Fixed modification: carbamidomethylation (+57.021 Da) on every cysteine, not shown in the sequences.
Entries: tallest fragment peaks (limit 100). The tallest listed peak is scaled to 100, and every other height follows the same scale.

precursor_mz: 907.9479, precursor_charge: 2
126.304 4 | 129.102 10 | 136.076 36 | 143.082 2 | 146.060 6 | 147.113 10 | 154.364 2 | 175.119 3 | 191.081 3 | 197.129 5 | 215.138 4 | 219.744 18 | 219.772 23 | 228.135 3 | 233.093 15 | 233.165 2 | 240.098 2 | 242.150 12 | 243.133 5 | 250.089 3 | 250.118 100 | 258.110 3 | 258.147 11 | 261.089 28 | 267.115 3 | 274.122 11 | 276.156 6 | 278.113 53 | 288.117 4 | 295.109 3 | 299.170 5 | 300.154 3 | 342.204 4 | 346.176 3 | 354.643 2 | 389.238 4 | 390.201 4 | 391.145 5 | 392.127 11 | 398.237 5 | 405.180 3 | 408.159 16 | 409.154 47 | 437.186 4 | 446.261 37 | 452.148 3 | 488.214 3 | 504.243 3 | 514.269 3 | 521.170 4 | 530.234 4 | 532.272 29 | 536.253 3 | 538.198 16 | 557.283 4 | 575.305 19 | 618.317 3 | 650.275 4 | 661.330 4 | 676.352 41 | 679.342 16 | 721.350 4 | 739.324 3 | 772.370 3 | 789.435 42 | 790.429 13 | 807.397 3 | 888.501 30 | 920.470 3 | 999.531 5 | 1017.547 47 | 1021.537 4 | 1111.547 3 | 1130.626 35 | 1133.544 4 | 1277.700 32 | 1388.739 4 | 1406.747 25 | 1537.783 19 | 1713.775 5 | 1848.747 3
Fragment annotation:
147.11 y(1)
276.16 y(2)
389.24 y(3)
446.26 y(4)
575.31 y(5)
676.35 y(6)
789.44 y(7)
888.50 y(8)
1017.55 y(9)
1130.63 y(10)
1277.70 y(11)
1406.75 y(12)
1537.78 y(13)
278.11 b(2)
409.15 b(3)
538.20 b(4)
129.10 y(1)-H2O
258.15 y(2)-H2O
999.53 y(9)-H2O
1388.74 y(12)-H2O
261.09 b(2)-NH3
391.15 b(3)-H2O
392.13 b(3)-NH3
521.17 b(4)-NH3
250.12 a(2)
197.13 LT-H2O internal
215.14 LT internal
243.13 LE internal
267.12 YM-CO internal
288.12 TEG internal
295.11 YM internal
300.15 EGL internal
342.20 LEV internal
390.20 EFL internal
408.16 MEF internal
136.08 immonium Y
Proposed sequence: NYMEFLEVLTEGLEK
Match confidence: confident, 99%
Not ruled out: none
PTMs: none
Formula: C82H127N17O27S
Theoretical neutral mass: 1813.8808 Da
Error: +0.2 ppm
Share of listed intensity explained: 74%
Bonds covered: 13 of 14
Protein match: Kazachoc, isoform G (kcc, A0A0B4LGD3)
Order not shown by the fragments: N1-Y2

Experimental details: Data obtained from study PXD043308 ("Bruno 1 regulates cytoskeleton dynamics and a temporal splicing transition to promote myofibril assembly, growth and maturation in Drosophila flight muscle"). The sample is from Drosophila melanogaster. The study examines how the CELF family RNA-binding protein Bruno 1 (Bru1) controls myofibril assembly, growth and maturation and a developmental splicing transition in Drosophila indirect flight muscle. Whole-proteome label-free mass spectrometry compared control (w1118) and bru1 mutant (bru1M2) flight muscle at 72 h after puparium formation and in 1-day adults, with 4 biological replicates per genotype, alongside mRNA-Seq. Experimental condition: material: flight muscle. The proteins underwent trypsin digestion. The mass spectrometer used was Q Exactive HF, with HCD as the fragmentation method.